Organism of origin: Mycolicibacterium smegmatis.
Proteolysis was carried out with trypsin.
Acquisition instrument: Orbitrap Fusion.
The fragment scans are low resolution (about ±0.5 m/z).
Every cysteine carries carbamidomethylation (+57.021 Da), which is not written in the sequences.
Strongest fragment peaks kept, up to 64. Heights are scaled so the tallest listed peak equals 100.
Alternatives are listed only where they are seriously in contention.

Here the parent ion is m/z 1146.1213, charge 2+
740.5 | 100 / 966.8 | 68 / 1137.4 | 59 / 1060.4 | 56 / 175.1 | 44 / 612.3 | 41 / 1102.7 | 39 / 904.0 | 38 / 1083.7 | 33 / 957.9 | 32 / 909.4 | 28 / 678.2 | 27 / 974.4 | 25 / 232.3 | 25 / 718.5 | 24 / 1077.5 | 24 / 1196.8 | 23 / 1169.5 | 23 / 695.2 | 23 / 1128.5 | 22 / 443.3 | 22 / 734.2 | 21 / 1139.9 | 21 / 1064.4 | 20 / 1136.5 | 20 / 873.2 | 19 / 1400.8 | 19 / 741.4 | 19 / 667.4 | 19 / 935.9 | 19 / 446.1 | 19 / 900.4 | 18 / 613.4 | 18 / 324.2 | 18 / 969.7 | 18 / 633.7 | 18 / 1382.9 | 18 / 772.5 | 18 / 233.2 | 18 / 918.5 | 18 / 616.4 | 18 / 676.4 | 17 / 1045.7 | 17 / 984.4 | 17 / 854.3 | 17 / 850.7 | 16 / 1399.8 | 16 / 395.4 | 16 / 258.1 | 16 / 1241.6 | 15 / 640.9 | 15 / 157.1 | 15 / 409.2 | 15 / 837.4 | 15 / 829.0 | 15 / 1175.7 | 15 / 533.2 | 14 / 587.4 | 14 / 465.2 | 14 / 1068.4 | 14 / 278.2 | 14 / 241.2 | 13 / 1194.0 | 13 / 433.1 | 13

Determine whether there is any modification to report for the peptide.
No reportable modification.

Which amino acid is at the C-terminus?
Residue: arginine (R).

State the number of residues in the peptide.
Residues: 22.

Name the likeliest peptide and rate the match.
SNGTPTHTLSVLVEDKPGVLAR 99%

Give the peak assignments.
157.1	y1-18
175.1	y1
241.2	b3-18
612.3	y6
613.4	y6 isotope
678.2	b7-17
695.2	b7
740.5	y7
741.4	y7 isotope
909.4	b9
966.8	y18^2 or b19^2
984.4	y9
1045.7	y20^2
1077.5	b11-18
1083.7	y10
1102.7	y21^2
1137.4	precursor-18^2
1196.8	y11
1382.9	y13

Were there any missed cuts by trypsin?
No, none.